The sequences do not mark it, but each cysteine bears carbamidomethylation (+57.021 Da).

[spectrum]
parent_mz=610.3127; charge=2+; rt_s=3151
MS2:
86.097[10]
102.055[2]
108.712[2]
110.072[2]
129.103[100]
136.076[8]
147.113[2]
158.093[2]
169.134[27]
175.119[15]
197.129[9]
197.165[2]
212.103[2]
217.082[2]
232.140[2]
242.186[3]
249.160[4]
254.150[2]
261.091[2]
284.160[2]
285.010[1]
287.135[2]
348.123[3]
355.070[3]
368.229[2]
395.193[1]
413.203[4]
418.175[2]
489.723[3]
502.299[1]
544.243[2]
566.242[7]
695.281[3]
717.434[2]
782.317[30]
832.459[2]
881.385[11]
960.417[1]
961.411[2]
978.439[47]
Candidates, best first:
#1 IKPVSEMMER (99%)
PTMs: none | Monoisotopic mass: 1218.6101 Da | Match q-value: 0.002 | Order taken from the database: I1-K2, M7-E9
Labelled peaks: 175.119 y1, 566.242 y4, 695.281 y5, 782.317 y6, 881.385 y7, 978.439 y8, 489.723 y8++, 242.186 b2, 158.093 y1-NH3, 287.135 y2-NH3, 418.175 y3-NH3, 961.411 y8-NH3, 169.134 internal PV-CO, 197.129 internal PV, 217.082 internal SE, 261.091 internal EM, 284.160 internal PVS, 348.123 internal SEM, 413.203 internal PVSE, 544.243 internal PVSEM, 86.097 imm. L/I, 102.055 imm. E

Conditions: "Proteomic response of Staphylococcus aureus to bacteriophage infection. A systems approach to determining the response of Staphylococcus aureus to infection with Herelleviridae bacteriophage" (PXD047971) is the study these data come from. The specimen is from Staphylococcus aureus. The study asks how a phage-resistant clinical Staphylococcus aureus strain of sequence type 239 responds to infection with a Herelleviridae phage. Exponential cultures were either infected with phage vB_SauM-515A1 at MOI 10 or left uninfected for 30 min, in three biological replicates, and analysed by proteomics alongside transcriptomics. Experimental condition: strain: SA191REV (sequence type 239); material: cells; medium: LB. The proteins had been digested by trypsin. What were the spectra measured on? Q Exactive HF.